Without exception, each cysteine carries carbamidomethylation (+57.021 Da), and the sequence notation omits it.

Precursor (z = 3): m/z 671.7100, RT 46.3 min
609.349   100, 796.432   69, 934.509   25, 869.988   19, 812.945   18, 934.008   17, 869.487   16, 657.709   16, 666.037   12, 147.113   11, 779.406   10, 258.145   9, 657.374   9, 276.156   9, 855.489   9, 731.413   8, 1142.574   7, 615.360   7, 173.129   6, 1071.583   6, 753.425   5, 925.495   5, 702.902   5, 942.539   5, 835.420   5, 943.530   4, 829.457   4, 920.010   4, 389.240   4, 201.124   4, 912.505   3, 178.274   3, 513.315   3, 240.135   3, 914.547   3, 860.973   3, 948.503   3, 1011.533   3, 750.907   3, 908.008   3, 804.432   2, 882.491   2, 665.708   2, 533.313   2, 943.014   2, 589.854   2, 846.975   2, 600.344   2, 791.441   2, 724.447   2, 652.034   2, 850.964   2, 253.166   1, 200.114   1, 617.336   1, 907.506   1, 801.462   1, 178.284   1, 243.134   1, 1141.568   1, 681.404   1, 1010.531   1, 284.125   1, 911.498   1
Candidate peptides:
#1 [Carbamyl]-RLSLPADIRLPEGYLEK 0.75
#2 none of these 0.25
Fragment ions:
- y1, 147.113
- y2, 276.156
- y3, 389.240
- y7, 835.420
- y8, 948.503
- y10++, 609.349
- y13++, 750.907
- y15++, 850.964
- y16++, 907.506
- b1, 200.114
- b4, 513.315
- b6, 681.404
- b7, 796.432
- b9++, 533.313
- b10++, 589.854
- b12++, 702.902
- b13++, 731.413
- b14++, 812.945
- b15++, 869.487
- b16++, 934.008
- y2-H2O, 258.145
- y10-H2O++, 600.344
- b7-NH3, 779.406
- b14-NH3++, 804.432
- b15-NH3++, 860.973
- b16-NH3++, 925.495
- parent-H2O+++, 665.708
- parent-NH3+++, 666.037
- int(LS-CO), 173.129
- int(LS), 201.124
- int(LE), 243.134
- int(PAD), 284.125
- b15++ isotope, 869.988
- y16++ isotope, 908.008
- b16++ isotope, 934.509

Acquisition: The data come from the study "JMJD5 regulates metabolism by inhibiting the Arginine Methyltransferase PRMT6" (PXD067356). Species in the dataset: Homo sapiens and Mus musculus. Conditions of this sample: genotype: JMJD5 wild type. Proteolysis: trypsin. Fragmentation by HCD; spectra measured on Orbitrap Fusion Lumos.